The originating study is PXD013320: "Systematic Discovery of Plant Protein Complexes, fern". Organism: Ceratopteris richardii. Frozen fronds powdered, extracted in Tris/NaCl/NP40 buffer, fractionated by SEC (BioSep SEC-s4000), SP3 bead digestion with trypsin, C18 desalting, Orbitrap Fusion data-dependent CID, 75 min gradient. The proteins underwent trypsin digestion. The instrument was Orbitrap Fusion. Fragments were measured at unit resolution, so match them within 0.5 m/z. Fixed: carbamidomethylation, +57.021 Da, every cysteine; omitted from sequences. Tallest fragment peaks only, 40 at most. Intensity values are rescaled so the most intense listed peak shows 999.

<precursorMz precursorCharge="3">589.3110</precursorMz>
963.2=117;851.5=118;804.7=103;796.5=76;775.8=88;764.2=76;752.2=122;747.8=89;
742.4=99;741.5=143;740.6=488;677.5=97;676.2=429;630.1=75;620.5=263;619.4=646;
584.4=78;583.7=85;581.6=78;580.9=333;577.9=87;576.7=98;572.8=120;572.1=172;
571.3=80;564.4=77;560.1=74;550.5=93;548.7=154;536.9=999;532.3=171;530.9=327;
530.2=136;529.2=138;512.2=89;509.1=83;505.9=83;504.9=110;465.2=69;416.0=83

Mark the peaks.
y9^2 504.9; y10^2 +S 548.7; y12^2 +AA 619.4; y13^2 +I 676.2; y14^2 +E 740.6; y15^2 +Q 804.7; y15^3 536.9; b4 416.0; b5 +I 529.2; b16^2 796.5; b5-NH3 512.2

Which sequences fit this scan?
SAQEIAASNLASTHPIR
Certainty: 99%